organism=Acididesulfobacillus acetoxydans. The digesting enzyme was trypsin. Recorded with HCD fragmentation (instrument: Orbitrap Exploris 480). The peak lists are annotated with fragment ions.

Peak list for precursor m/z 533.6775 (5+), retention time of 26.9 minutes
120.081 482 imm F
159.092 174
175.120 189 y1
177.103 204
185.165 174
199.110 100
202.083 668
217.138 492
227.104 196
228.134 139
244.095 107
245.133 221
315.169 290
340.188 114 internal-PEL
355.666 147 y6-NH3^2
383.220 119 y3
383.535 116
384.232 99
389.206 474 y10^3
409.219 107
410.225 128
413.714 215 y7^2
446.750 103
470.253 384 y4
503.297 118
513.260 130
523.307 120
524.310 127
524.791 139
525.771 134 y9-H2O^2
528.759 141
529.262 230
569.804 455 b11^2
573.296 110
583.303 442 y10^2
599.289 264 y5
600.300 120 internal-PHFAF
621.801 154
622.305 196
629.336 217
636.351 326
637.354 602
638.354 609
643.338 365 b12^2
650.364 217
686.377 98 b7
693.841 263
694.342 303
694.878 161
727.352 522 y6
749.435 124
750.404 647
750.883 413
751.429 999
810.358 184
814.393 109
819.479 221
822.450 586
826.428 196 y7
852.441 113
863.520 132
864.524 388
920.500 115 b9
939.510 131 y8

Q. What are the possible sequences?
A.
- IGAGHLHPHFAFVDPELVQESHAR 99%
Probable co-eluting peptide: SNLLNLAYR/2 at m/z 532.30, with 202.083 is b2, 315.169 is b3, 409.219 is y3, 636.351 is y5, 749.435 is y6